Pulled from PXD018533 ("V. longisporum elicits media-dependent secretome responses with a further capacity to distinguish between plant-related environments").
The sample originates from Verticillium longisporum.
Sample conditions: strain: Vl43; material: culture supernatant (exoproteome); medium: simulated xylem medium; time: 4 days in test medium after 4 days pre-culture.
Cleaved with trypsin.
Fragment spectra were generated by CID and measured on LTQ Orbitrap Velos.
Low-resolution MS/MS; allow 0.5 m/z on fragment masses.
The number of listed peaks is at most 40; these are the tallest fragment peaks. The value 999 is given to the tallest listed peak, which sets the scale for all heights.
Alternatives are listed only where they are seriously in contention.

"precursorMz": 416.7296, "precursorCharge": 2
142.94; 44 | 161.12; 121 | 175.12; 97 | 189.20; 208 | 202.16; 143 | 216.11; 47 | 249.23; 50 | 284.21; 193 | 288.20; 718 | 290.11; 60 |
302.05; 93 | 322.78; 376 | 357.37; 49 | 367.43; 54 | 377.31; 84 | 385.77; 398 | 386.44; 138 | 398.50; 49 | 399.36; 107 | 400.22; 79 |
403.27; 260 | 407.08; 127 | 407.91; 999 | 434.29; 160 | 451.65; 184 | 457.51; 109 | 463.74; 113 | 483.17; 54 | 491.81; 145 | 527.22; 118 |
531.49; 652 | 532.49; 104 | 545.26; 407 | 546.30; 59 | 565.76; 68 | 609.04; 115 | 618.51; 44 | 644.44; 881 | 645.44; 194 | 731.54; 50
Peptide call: TSLQDLR
Estimated probability: 99%
Not ruled out: n/a
Mods: none | Chemical formula: C34H61N11O13 | Calculated monoisotopic mass: 831.4450 Da | Precursor error: -0.5 ppm | Explained intensity: 69% | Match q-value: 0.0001
Identified fragments: 161.12: a2, 175.12: y1, 189.20: b2, 284.21: b3-18, 288.20: y2, 322.78: y5^2, 357.37: y6-18^2, 403.27: y3, 407.91: precursor-18^2, 527.22: b5-18, 531.49: y4, 532.49: y4 iso1, 545.26: b5, 546.30: b5 iso1, 644.44: y5, 645.44: y5 iso1, 731.54: y6